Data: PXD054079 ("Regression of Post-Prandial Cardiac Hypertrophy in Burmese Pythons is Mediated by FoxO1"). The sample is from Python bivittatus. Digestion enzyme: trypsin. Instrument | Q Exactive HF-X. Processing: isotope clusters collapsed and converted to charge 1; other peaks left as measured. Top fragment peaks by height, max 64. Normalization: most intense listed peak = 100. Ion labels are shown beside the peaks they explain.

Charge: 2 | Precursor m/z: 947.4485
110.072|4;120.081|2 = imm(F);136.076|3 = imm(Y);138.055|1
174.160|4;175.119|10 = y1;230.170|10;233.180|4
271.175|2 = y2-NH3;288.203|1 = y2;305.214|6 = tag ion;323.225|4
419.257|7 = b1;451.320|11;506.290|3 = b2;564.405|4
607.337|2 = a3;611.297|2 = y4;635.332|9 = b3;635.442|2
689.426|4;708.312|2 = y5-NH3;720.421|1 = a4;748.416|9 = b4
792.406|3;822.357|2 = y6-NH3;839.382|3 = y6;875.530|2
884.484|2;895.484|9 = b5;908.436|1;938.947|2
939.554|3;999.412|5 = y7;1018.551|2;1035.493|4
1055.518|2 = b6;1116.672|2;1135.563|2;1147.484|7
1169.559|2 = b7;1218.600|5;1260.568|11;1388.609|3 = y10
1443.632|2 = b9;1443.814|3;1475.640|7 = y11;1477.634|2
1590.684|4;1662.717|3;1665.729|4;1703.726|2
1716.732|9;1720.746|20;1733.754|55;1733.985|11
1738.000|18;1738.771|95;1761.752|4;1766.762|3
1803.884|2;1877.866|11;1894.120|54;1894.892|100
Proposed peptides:
- (+304.21)-NSELFC(+57.02)NNC(+57.02)YLR (99%)
Modified residues: a TMTpro tag on the N-terminus, carbamidomethylation on C6 and carbamidomethylation on C9
Mass error: -0.5 ppm
Matched intensity: 17%
Bonds covered: 11 of 11
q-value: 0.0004